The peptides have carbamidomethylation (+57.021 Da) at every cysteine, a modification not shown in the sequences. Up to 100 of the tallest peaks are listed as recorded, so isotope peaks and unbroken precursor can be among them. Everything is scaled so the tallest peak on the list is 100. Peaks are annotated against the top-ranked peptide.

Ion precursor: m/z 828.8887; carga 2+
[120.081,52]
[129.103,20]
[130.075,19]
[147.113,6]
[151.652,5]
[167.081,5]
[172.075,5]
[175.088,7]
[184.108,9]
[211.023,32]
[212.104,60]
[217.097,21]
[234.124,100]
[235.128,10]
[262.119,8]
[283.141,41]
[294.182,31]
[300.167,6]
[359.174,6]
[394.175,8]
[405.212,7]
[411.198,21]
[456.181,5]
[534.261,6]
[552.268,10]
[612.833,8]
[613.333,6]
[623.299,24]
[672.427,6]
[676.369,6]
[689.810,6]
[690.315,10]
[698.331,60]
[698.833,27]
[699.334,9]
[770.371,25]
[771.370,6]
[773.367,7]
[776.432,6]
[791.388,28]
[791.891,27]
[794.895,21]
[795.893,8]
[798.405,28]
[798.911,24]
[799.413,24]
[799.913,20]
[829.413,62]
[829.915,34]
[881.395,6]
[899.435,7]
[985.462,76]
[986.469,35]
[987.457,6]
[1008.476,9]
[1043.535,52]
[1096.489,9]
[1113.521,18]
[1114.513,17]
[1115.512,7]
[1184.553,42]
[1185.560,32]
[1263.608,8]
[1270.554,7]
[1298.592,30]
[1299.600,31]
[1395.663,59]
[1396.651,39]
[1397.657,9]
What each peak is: 120.081 is immonium F, 129.103 is y1-H2O, 147.113 is y1, 184.108 is PN-CO internal, 212.104 is PN internal, 234.124 is a2, 235.128 is a2 iso1, 262.119 is b2, 283.141 is PNA internal, 294.182 is y2, 359.174 is b3, 405.212 is y3-H2O, 411.198 is PNAQ internal, 456.181 is b4-NH3, 534.261 is y4-H2O, 552.268 is y4, 623.299 is y5, 689.810 is y12-NH3++, 690.315 is y12-NH3++ iso1, 698.331 is y12++, 698.833 is y12++ iso1, 699.334 is y12++ iso2, 770.371 is y6, 771.370 is y6 iso1, 881.395 is y7-NH3, 985.462 is y8, 986.469 is y8 iso1, 1096.489 is y9-NH3, 1113.521 is y9, 1184.553 is y10, 1185.560 is y10 iso1, 1298.592 is y11, 1299.600 is y11 iso1, 1395.663 is y12
Suggested sequence: NFPNAQSQFAEEFK (confidence 99%)
PTMs: none | Chemical formula: C75H105N19O24 | Mass error: +2.9 ppm | Matched intensity: 61% | Protein: Hypothetical creatinine amidohydrolase (BruAb2_0248, Q579J9) | Organism: Brucella abortus | Observed mass: 1655.763 Da | Order not fixed by the main ion series: N1-F2, S7-Q8

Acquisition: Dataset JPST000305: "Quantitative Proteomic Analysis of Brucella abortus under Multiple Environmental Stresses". Sampled organism(s): Brucella abortus. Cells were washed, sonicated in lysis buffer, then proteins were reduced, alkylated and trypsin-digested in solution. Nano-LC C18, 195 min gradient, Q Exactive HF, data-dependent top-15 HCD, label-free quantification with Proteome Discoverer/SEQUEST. Conditions of this sample: strain: 104-M; material: cells. Enzymatic digestion was performed using trypsin.